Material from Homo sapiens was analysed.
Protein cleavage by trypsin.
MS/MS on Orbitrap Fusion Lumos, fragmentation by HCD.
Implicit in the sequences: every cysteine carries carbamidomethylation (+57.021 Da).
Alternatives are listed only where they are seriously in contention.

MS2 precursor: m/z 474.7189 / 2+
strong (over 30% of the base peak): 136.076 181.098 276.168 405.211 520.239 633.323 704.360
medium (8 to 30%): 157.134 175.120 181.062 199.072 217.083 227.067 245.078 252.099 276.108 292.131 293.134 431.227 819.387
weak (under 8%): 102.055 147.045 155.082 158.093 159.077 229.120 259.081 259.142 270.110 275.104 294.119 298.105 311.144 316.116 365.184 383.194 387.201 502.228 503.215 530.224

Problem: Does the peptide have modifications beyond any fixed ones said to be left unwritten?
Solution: Affirmative: deamidation on N5.

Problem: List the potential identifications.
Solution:
1. EDALN[+0.9840]ETR: 99%

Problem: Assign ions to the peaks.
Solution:
175.120 → y1 +R
276.168 → y2 +T
405.211 → y3 +E
520.239 → y4 +N[+0.9840]
633.323 → y5 +L
704.360 → y6 +A
819.387 → y7 +D
245.078 → b2 +ED
316.116 → b3 +A
158.093 → y1-NH3
259.142 → y2-NH3
387.201 → y3-H2O
502.228 → y4-H2O
503.215 → y4-NH3
227.067 → b2-H2O
298.105 → b3-H2O
102.055 → a1
217.083 → a2
229.120 → internal LN[+0.9840]

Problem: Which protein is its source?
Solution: Clusterin (CLU, P10909), residues 82 to 89.

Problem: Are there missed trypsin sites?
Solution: Zero.